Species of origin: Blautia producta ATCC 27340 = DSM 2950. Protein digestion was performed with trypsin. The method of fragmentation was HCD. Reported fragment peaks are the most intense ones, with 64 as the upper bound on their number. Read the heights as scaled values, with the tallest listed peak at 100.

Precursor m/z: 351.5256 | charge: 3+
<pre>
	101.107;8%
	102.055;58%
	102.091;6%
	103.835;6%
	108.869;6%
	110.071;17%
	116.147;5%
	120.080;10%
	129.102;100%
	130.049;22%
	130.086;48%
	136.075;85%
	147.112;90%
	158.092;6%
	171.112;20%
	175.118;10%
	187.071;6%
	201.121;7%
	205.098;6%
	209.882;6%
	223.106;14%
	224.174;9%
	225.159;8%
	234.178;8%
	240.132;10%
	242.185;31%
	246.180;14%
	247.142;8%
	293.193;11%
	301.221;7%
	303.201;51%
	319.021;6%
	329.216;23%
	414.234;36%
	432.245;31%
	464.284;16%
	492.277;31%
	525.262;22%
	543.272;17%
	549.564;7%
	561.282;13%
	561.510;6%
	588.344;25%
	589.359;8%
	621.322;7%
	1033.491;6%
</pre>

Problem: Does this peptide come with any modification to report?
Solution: No, there is none to report.

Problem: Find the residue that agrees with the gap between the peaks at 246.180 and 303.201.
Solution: The interval measures 57.021 and matches glycine (G), residue mass 57.021.

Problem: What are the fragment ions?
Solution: y1 = 147.112; y2 = 246.180; y3 = 303.201; y4 = 432.245; y5 = 561.282; b2 = 242.185; b3 = 329.216; b4 = 492.277; b5 = 621.322; y1-18 = 129.102; y1-17 = 130.086; y4-18 = 414.234; y5-18 = 543.272; b2-18 = 224.174; b2-17 = 225.159; a1 = 101.107; a3 = 301.221; a4 = 464.284; internal-EG = 187.071; internal-LS = 201.121; imm E = 102.055; imm Y = 136.075

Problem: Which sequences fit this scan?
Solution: {"KLSYEEGVK": 0.99}

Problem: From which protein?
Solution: Rpn family recombination-promoting nuclease/putative transposase (GXM18_09065, A0ABX6J6D6), residues 252 to 260.

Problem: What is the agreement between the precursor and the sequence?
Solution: Theoretical m/z 351.5256; mass error 0.0 ppm.

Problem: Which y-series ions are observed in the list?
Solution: y1, y2, y3, y4 and y5.